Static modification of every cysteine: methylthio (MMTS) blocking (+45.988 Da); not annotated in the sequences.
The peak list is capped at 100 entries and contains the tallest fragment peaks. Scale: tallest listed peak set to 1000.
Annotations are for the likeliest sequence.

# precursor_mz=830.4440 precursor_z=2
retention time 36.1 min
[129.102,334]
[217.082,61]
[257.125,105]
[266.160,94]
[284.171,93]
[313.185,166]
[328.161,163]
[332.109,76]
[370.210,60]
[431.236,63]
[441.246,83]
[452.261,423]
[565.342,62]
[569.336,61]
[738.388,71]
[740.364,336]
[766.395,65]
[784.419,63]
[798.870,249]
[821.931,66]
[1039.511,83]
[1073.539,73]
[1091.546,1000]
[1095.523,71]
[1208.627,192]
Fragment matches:
y2 +HK	284.171
y4 +PA	452.261
y5 +L	565.342
y11	1091.546
y15(2+)	738.388
b3 +IAQ	313.185
b4 +G	370.210
b5 +A	441.246
b6 +K	569.336
b12	1095.523
b13 +L	1208.627
y1-H2O	129.102
y2-H2O	266.160
y11-H2O	1073.539
prec-NH3(2+)	821.931
internal-AQG	257.125
internal-AQGA	328.161
Putative peptide: IAQGAKPGEGGELPAHK - very high, 99%
PTMs: none
Mass error: -0.3 ppm
Bond coverage: 8 of 16
Protein: Glutamate synthase [NADH] (GLT1, Q12680)
Organism: Saccharomyces cerevisiae

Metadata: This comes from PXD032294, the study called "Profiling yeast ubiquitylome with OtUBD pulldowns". Sampled organism(s): Saccharomyces cerevisiae. Recorded for this sample: material: whole cell lysate, affinity pulldown eluate; medium: YPD; time: mid-exponential phase. The enzyme used for digestion was trypsin. The spectra were recorded on Q Exactive.